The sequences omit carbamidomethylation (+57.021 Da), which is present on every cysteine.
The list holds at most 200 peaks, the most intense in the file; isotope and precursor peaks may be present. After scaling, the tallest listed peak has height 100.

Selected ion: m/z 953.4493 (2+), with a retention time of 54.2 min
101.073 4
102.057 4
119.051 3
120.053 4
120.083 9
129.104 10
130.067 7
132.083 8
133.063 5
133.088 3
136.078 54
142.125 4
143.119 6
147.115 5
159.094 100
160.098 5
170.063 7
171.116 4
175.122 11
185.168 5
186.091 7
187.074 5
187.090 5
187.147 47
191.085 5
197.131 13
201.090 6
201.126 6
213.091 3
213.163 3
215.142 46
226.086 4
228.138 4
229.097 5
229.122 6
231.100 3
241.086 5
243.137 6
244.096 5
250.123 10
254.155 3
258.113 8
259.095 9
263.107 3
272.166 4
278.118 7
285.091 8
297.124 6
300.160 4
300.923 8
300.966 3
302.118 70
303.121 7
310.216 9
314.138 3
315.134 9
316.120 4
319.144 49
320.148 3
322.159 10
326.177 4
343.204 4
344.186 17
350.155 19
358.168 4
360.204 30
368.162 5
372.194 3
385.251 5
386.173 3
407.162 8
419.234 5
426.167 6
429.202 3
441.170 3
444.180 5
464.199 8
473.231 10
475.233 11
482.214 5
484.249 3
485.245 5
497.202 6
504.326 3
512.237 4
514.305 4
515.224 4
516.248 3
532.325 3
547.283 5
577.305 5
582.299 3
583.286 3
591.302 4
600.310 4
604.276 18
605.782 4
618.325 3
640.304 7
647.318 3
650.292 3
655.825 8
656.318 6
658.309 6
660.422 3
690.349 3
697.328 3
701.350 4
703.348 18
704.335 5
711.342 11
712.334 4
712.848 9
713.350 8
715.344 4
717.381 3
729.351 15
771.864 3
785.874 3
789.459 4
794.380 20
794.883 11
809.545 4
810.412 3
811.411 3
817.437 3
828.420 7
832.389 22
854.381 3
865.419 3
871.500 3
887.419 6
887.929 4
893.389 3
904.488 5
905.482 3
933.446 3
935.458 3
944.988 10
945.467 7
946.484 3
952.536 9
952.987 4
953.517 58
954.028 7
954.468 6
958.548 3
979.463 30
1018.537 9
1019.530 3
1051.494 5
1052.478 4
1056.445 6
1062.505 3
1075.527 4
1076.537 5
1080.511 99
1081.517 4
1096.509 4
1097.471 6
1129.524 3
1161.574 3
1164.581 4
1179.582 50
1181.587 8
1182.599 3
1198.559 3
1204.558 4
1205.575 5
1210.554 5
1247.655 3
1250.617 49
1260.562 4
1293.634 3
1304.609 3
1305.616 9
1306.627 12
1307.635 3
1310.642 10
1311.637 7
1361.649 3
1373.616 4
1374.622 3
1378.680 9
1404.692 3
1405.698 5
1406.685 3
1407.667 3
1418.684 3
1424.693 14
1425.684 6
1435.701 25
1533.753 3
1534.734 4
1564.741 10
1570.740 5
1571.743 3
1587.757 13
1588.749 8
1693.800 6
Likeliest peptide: ITLGFKEDNYENYWN
Posterior probability: 0.99
PTMs: none | Theoretical neutral mass: 1904.8581 Da | Precursor error: +13.6 ppm | Cleavages seen: 12 of 14 | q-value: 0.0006 | Source protein: Putative oxidoreductase with thioredoxin domain (yusI, A0A1D2KKU5) | Taxon: Brochothrix thermosphacta | Residues the ladder does not order: I1-T2, L3-G4
Fragment matches: imm E at 102.057 | imm F at 120.083 | y1 at 133.063 | imm Y at 136.078 | imm W at 159.094 | imm W 13C at 160.098 | a2 at 187.147 | b2-H2O at 197.131 | b2 at 215.142 | int. TLG-H2O at 254.155 | int. TLG at 272.166 | y2-NH3 at 302.118 | y2-NH3 13C at 303.121 | b3-H2O at 310.216 | y2 at 319.144 | y2 13C at 320.148 | b4 at 385.251 | int. NYE at 407.162 | int. TLGF at 419.234 | y3-H2O at 464.199 | y3 at 482.214 | a5 at 504.326 | b5-H2O at 514.305 | b5 at 532.325 | b10-H2O(2+) at 582.299 | b10(2+) at 591.302 | b11-NH3(2+) at 647.318 | b11(2+) at 655.825 | b6 at 660.422 | b12-NH3(2+) at 704.335 | b12(2+) at 712.848 | b12(2+) 13C at 713.350 | b13-NH3(2+) at 785.874 | b7 at 789.459 | b13(2+) at 794.380 | b13(2+) 13C at 794.883 | b14(2+) at 887.419 | b8 at 904.488 | b9 at 1018.537 | b10-NH3 at 1164.581 | b10 at 1181.587 | b10 13C at 1182.599 | b11-NH3 at 1293.634 | b11 at 1310.642 | b11 13C at 1311.637 | b12-NH3 at 1407.667 | b12 at 1424.693 | b12 13C at 1425.684 | b13-NH3 at 1570.740 | b13-NH3 13C at 1571.743 | b13 at 1587.757 | b13 13C at 1588.749

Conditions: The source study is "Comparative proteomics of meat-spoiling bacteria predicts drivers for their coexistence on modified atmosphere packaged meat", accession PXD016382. Recorded for this sample: material: bacterial cells; medium: meat simulation medium; time: exponential growth phase. The digest was prepared with trypsin. The instrument in this experiment was Q Exactive HF-X; ions were fragmented by HCD.